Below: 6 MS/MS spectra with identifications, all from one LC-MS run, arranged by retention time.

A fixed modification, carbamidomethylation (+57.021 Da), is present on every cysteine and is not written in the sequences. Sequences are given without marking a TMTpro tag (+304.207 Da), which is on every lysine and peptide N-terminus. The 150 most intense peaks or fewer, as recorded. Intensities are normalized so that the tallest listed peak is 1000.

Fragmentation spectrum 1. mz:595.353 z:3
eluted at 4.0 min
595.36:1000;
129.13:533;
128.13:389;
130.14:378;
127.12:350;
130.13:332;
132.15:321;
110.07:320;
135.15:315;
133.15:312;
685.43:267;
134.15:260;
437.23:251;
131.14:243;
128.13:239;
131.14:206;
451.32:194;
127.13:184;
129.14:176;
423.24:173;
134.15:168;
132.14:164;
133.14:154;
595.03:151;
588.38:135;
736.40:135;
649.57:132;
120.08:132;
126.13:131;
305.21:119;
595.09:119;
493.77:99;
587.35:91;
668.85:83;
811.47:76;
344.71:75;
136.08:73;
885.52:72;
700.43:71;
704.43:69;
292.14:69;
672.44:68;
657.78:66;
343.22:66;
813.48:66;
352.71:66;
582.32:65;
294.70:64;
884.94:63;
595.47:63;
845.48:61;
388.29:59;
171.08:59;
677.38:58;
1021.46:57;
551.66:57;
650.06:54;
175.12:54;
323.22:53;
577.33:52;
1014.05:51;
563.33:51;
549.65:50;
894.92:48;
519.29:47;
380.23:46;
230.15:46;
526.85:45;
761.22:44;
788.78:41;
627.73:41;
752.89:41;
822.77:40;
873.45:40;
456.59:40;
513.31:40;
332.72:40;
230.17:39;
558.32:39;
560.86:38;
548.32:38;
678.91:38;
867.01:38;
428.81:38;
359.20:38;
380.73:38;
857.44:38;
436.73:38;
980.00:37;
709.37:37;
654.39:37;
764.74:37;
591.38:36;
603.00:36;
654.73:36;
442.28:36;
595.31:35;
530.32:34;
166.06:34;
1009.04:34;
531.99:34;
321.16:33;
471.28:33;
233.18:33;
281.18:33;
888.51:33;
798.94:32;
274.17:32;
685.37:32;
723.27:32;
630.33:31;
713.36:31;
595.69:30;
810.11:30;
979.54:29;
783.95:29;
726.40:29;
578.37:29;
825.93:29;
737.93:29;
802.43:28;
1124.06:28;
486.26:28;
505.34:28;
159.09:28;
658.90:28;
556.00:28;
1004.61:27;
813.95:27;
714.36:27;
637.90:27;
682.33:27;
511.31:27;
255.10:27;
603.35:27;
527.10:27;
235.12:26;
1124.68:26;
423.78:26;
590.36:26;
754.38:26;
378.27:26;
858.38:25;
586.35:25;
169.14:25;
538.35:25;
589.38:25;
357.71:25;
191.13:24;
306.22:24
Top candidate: YNPGHLLPHK (firm, 99%)
Modifications: only the fixed ones | Chemical formula: C71[13C]14H132N18[15N]4O19 | Precursor neutral mass: 1783.037 Da
Annotated peaks:
110.07  imm. H
126.13  tag reporter
127.12  tag reporter
127.13  tag reporter
128.13  tag reporter
128.13  tag reporter
129.13  tag reporter
129.14  tag reporter
130.13  tag reporter
130.14  tag reporter
131.14  tag reporter
131.14  tag reporter
132.14  tag reporter
132.15  tag reporter
133.14  tag reporter
133.15  tag reporter
134.15  tag reporter
134.15  tag reporter
135.15  tag reporter
136.08  imm. Y
292.14  PGH internal
294.70  y2++
305.21  cleaved tag
306.22  cleaved tag isotope
343.22  y3++
437.23  b5++
451.32  y1
493.77  b6++
582.32  b2
588.38  y2
589.38  y2 isotope
658.90  y9++
685.43  y3
736.40  b4
873.45  b5

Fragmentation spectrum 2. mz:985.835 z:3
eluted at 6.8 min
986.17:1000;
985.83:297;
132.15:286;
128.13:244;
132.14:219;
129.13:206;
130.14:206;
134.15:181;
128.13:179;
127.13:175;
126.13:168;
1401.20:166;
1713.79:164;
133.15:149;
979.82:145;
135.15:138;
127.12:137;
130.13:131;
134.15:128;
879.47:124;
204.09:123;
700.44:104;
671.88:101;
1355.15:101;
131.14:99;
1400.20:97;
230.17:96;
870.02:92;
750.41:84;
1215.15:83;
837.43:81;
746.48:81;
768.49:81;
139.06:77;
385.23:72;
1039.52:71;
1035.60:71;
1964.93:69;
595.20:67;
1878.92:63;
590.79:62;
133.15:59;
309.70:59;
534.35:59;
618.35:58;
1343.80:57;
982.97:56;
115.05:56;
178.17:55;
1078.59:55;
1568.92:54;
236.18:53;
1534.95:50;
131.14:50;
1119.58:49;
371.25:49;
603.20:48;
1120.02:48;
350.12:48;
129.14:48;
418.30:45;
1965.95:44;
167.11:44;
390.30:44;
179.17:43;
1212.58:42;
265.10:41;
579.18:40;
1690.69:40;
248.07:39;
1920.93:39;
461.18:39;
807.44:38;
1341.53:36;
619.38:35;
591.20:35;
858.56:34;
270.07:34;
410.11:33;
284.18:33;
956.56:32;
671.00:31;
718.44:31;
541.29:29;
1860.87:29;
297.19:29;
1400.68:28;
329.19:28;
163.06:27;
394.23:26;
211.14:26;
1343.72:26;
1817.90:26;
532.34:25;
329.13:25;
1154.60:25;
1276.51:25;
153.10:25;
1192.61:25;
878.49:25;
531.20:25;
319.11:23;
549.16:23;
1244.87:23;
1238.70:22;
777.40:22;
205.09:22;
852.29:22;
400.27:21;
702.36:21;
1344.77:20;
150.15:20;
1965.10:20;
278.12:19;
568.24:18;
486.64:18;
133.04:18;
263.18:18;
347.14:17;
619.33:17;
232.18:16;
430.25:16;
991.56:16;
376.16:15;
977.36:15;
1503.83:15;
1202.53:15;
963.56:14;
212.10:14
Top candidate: LNSVCISCCNTPLCNGPRPK (good, 90%)
Modifications: only the fixed ones | Chemical formula: C110[13C]14H209N33[15N]4O37S4 | Precursor neutral mass: 2954.483 Da
Annotated peaks:
126.13  tag reporter
127.12  tag reporter
127.13  tag reporter
128.13  tag reporter
128.13  tag reporter
129.13  tag reporter
129.14  tag reporter
130.13  tag reporter
130.14  tag reporter
131.14  tag reporter
131.14  tag reporter
132.14  tag reporter
132.15  tag reporter
133.04  imm. C(cam)
133.15  tag reporter
133.15  tag reporter
134.15  tag reporter
134.15  tag reporter
135.15  tag reporter
390.30  a1
418.30  b1
532.34  b2
619.38  b3
671.88  y9++
700.44  b4-H2O
718.44  b4
858.56  y5
963.56  a6
979.82  p-H2O+++
982.97  y14++
985.83  p+++
986.17  p+++ isotope
991.56  b6
1039.52  y15++
1078.59  b7
1212.58  y18++
1860.87  y13-NH3
1964.93  y14
1965.95  y14 isotope

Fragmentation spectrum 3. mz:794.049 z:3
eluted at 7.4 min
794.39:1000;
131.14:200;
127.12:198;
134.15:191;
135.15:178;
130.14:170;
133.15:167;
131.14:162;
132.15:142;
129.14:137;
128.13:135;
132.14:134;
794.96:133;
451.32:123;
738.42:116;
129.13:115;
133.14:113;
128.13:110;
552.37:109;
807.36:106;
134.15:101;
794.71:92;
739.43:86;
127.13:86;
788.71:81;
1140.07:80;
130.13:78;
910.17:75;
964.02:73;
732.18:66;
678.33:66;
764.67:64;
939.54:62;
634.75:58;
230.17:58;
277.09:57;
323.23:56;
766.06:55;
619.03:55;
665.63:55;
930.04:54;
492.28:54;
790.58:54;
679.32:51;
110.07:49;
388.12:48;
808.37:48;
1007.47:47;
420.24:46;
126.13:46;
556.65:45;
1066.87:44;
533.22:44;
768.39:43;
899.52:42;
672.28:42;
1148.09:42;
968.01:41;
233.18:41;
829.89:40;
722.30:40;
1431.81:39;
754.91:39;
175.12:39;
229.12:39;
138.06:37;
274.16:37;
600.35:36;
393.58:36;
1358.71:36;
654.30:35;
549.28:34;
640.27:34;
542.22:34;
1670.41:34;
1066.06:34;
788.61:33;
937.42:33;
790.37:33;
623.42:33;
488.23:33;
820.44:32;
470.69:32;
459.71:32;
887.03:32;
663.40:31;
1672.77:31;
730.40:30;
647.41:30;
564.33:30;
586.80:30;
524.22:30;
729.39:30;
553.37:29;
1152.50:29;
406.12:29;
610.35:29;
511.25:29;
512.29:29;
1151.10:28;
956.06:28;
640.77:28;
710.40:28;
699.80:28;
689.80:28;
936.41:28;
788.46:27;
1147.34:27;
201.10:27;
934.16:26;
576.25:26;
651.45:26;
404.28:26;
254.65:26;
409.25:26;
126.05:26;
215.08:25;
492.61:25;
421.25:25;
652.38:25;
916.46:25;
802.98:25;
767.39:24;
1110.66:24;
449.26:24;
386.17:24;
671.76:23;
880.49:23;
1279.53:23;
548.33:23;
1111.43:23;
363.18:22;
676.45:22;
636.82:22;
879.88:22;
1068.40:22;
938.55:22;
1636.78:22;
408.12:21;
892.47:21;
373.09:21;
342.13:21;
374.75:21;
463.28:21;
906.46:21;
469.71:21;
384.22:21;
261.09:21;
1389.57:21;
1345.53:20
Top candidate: DEEEEM(ox)MEVSLDATK (good, 90%); else DEEEEMM(ox)EVSLDATK (speculative, 10%)
The site of the modification is ambiguous.
Modifications: oxidation on M6 | Chemical formula: C86[13C]14H164N18[15N]4O39S2 | Precursor neutral mass: 2379.125 Da
Annotated peaks for the leading candidate:
126.13  tag reporter
127.12  tag reporter
127.13  tag reporter
128.13  tag reporter
128.13  tag reporter
129.13  tag reporter
129.14  tag reporter
130.13  tag reporter
130.14  tag reporter
131.14  tag reporter
131.14  tag reporter
132.14  tag reporter
132.15  tag reporter
133.14  tag reporter
133.15  tag reporter
134.15  tag reporter
134.15  tag reporter
135.15  tag reporter
420.24  b1
421.25  b1 isotope
451.32  y1
549.28  b2
552.37  y2
553.37  y2 isotope
623.42  y3
678.33  b3
679.32  b3 isotope
738.42  y4
807.36  b4
808.37  b4 isotope
936.41  b5
938.55  y6
1279.53  b8-CH4SO

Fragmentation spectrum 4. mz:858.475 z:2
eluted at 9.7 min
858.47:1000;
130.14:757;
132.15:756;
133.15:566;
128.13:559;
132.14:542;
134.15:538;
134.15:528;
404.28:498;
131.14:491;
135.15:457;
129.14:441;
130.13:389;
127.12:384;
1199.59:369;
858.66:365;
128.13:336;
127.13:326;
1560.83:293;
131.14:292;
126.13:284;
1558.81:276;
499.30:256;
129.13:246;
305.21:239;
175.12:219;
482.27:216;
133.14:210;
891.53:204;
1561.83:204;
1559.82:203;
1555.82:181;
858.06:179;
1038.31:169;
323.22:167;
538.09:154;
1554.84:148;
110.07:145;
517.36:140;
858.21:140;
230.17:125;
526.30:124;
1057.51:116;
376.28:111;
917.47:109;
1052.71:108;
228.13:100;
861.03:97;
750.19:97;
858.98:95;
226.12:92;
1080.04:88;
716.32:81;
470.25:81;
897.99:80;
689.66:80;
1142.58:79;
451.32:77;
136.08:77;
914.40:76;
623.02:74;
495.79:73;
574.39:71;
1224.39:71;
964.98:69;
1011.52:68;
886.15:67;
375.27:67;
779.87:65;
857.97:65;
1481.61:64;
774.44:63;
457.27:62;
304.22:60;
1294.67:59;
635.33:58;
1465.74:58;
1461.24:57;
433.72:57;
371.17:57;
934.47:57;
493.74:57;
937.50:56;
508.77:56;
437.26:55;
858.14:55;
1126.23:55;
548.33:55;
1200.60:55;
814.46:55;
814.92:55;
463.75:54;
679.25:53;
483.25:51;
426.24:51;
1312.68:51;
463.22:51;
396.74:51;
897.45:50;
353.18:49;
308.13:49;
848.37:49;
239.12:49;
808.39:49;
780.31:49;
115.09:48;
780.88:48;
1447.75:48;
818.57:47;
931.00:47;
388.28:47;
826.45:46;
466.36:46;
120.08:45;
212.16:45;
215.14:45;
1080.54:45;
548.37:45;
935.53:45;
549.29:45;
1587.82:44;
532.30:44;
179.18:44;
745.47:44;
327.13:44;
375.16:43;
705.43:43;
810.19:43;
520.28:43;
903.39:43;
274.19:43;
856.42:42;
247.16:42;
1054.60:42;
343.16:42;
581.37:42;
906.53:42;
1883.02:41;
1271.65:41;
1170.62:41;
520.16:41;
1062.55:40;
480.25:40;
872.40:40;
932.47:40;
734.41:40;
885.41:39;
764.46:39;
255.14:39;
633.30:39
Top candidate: VIGMSVYYPQVR (firm, 99%)
Modifications: only the fixed ones | Chemical formula: C73[13C]7H127N17[15N]2O20S | Precursor neutral mass: 1714.935 Da
Annotated peaks:
126.13  tag reporter
127.12  tag reporter
127.13  tag reporter
128.13  tag reporter
128.13  tag reporter
129.13  tag reporter
129.14  tag reporter
130.13  tag reporter
130.14  tag reporter
131.14  tag reporter
131.14  tag reporter
132.14  tag reporter
132.15  tag reporter
133.14  tag reporter
133.15  tag reporter
134.15  tag reporter
134.15  tag reporter
135.15  tag reporter
136.08  imm. Y
175.12  y1
274.19  y2
305.21  cleaved tag
376.28  a1
404.28  b1
482.27  y4-NH3
499.30  y4
517.36  b2
574.39  b3
705.43  b4
774.44  b5-H2O
808.39  y6-NH3
858.47  p++
891.53  b6
1011.52  y8
1054.60  b7
1142.58  y9
1199.59  y10
1294.67  y11-H2O
1312.68  y11

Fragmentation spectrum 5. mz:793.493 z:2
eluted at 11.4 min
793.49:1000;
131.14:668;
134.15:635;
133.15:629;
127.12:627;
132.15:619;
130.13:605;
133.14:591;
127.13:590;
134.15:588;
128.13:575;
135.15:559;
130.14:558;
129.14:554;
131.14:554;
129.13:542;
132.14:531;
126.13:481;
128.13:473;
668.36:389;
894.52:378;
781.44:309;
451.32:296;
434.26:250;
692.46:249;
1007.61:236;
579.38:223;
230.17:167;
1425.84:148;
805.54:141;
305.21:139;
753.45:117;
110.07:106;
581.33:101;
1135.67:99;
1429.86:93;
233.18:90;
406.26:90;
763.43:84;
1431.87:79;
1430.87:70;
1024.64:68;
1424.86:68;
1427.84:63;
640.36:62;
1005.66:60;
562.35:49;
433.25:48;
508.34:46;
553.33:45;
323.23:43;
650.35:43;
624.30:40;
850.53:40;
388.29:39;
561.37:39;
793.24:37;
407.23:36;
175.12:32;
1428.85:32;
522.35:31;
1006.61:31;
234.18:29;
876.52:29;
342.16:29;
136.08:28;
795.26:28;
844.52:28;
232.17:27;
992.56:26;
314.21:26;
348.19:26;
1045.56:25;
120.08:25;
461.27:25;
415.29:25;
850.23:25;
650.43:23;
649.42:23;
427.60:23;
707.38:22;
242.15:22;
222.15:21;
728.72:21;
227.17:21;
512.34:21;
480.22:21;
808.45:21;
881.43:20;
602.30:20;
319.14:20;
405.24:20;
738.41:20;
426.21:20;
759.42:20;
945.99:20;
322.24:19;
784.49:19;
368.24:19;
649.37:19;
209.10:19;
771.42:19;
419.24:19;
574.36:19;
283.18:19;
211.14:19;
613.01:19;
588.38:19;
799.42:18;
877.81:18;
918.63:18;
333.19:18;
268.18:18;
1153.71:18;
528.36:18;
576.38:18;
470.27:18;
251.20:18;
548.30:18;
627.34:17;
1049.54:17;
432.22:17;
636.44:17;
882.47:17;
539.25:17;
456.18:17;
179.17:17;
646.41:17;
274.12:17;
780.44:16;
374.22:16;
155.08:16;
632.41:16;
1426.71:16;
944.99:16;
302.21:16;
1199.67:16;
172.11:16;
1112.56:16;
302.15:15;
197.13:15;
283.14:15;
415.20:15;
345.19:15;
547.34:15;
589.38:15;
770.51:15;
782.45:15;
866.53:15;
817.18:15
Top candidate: EFSILLQK (firm, 99%)
Modifications: only the fixed ones | Chemical formula: C62[13C]14H126N12[15N]4O19 | Precursor neutral mass: 1584.971 Da
Annotated peaks:
120.08  imm. F
126.13  tag reporter
127.12  tag reporter
127.13  tag reporter
128.13  tag reporter
128.13  tag reporter
129.13  tag reporter
129.14  tag reporter
130.13  tag reporter
130.14  tag reporter
131.14  tag reporter
131.14  tag reporter
132.14  tag reporter
132.15  tag reporter
133.14  tag reporter
133.15  tag reporter
134.15  tag reporter
134.15  tag reporter
135.15  tag reporter
227.17  IL internal
242.15  LQ internal
305.21  cleaved tag
314.21  SIL internal
406.26  a1
434.26  b1
451.32  y1
461.27  FSIL internal
553.33  a2
561.37  y2-H2O
562.35  y2-NH3
579.38  y2
581.33  b2
640.36  a3
650.35  b3-H2O
668.36  b3
692.46  y3
753.45  a4
763.43  b4-H2O
781.44  b4
784.49  p-H2O++
793.49  p++
805.54  y4
866.53  a5
876.52  b5-H2O
894.52  b5
918.63  y5
1005.66  y6
1007.61  b6
1135.67  b7

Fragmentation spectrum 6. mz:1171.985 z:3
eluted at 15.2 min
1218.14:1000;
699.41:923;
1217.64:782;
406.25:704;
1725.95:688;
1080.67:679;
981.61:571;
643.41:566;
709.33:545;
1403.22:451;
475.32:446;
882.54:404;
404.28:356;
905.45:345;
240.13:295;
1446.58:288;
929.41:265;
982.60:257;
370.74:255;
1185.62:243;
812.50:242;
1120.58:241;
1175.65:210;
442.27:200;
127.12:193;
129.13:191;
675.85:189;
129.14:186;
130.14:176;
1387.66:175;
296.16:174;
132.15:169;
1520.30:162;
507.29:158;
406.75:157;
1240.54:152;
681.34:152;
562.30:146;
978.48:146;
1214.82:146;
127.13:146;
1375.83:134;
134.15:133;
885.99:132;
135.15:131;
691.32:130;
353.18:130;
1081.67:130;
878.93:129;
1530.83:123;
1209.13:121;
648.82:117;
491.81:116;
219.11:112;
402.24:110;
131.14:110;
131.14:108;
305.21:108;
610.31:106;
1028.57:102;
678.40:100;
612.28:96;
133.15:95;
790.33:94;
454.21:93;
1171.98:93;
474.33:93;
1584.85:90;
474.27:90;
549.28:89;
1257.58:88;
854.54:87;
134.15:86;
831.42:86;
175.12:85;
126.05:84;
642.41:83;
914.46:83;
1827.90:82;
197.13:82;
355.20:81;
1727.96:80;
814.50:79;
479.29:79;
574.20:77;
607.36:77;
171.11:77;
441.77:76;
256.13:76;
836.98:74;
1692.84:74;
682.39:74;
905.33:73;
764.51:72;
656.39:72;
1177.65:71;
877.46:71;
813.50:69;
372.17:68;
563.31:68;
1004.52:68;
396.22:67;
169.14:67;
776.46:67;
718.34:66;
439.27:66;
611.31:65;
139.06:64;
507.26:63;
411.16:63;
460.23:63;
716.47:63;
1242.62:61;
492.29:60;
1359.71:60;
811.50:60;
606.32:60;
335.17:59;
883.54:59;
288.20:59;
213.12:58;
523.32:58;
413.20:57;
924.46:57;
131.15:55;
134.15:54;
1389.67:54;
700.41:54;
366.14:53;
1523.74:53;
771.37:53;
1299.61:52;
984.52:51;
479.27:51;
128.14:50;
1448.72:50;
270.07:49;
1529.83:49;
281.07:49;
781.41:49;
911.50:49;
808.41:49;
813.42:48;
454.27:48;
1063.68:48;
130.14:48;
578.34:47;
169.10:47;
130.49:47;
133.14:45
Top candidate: VAPAPAAVVPPTGPGMAPVPTGVFTDIPISNIR (firm, 99%)
Modifications: only the fixed ones | Chemical formula: C155[13C]7H262N38[15N]2O44S | Precursor neutral mass: 3512.933 Da
Annotated peaks:
127.12  tag reporter
127.13  tag reporter
128.14  tag reporter
129.13  tag reporter
129.14  tag reporter
130.14  tag reporter
130.14  tag reporter
131.14  tag reporter
131.14  tag reporter
131.15  tag reporter
132.15  tag reporter
133.14  tag reporter
133.15  tag reporter
134.15  tag reporter
134.15  tag reporter
134.15  tag reporter
135.15  tag reporter
169.10  AP internal
171.11  AV internal
175.12  y1
197.13  VP internal
240.13  APA internal
256.13  PTG internal
288.20  y2
296.16  PPT internal
305.21  cleaved tag
353.18  PPTG internal
355.20  VPTG internal
402.24  y3
404.28  b1
454.21  PGMAP internal
475.32  b2
507.26  PPTGPG internal
507.29  PAPAAV internal
643.41  b4
682.39  y6-NH3
699.41  y6
700.41  y6 isotope
811.50  b6
812.50  y7
882.54  b7
883.54  b7 isotope
981.61  b8
984.52  y19-NH3++
1028.57  y9
1080.67  b9
1081.67  b9 isotope
1120.58  y22++
1171.98  p+++
1175.65  y10
1209.13  y24-NH3++
1217.64  y24++
1218.14  y24++ isotope
1375.83  b12
1520.30  y31++
1529.83  y14
1725.95  y16

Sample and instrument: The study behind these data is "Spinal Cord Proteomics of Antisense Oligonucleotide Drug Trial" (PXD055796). The sample was prepared from Homo sapiens. Post-mortem spinal cord tissue from C9orf72 ALS patients treated with the antisense oligonucleotide BIIB078, untreated C9orf72 ALS cases and controls was profiled by global proteomics to assess target engagement and proteome changes. Samples were TMT-multiplexed in two batches, each fractionated offline by high-pH reversed-phase chromatography. Recorded for this sample: run type: fraction series; material: spinal cord tissue; extract: high-pH reversed-phase peptide fraction; fraction: 24. The digestion used trypsin. Fragmentation by HCD; spectra measured on Orbitrap Astral.